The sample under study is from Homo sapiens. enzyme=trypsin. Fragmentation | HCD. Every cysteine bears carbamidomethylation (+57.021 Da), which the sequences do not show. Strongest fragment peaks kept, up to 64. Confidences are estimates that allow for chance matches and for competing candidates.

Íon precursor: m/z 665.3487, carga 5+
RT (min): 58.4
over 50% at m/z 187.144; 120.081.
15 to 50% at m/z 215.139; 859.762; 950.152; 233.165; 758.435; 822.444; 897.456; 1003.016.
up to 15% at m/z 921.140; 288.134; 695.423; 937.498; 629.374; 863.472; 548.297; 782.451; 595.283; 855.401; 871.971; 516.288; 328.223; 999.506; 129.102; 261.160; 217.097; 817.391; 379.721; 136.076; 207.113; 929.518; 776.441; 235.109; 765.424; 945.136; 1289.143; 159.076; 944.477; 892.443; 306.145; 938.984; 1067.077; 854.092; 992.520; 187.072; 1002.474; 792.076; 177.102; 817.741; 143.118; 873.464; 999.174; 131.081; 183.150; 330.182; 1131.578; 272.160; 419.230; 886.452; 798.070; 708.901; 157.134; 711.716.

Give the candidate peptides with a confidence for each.
#1 TLLFSALGEEEKMMVNNYRPLQPLMNRK (confidence 99%)

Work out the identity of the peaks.
immonium F at 120.08 | y1-H2O at 129.10 | internal SA-CO at 131.08 | immonium Y at 136.08 | internal SA at 159.08 | internal GE at 187.07 | a2 at 187.14 | internal FS-CO at 207.11 | b2 at 215.14 | internal FS-H2O at 217.10 | internal LF-CO at 233.17 | internal FS at 235.11 | internal LF at 261.16 | internal SAL at 272.16 | internal FSA-H2O at 288.13 | internal FSA at 306.15 | b3 at 328.22 | y6++ at 379.72 | internal LFSA at 419.23 | y4 at 548.30 | y17+++ at 711.72 | y6 at 758.44 | y12++ at 765.42 | y13++ at 822.44 | y21+++ at 859.76 | y14-NH3++ at 863.47 | y14++ at 871.97 | b16++ at 897.46 | y23+++ at 921.14 | y15++ at 937.50 | y24+++ at 950.15 | y25+++ at 999.17 | y25+++ iso1 at 999.51 | y16++ at 1003.02 | y17++ at 1067.08 | y18++ at 1131.58 | y21++ at 1289.14

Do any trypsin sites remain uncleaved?
Missed sites: 2, after K12 and R27.